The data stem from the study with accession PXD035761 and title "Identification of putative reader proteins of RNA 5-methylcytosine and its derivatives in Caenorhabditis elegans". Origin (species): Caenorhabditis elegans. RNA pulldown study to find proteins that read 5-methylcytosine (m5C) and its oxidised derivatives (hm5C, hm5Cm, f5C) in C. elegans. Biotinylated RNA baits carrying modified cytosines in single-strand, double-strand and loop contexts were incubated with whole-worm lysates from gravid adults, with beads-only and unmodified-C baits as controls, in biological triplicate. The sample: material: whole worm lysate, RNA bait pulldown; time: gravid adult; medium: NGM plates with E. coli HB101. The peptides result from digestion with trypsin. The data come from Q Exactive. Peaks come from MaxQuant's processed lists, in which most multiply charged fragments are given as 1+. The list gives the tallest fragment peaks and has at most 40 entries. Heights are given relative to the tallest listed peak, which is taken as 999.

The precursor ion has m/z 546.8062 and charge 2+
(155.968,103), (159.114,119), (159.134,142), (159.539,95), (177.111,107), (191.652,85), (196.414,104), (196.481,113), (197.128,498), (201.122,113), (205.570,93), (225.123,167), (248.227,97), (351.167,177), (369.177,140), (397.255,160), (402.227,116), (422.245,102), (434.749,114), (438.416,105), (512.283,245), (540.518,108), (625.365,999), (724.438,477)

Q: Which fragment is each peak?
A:
y3+ 397.255
y4+ 512.283
y5+ 625.365
y6+ 724.438
y8++ 434.749
b2+ 225.123
b4+ 369.177
b4-H2O+ 351.167
a2+ 197.128

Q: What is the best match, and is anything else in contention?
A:
* [Gln->pyro-Glu]-QIGSVLDHLK [99%]

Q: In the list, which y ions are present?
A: y3, y4, y5, y6 and y8.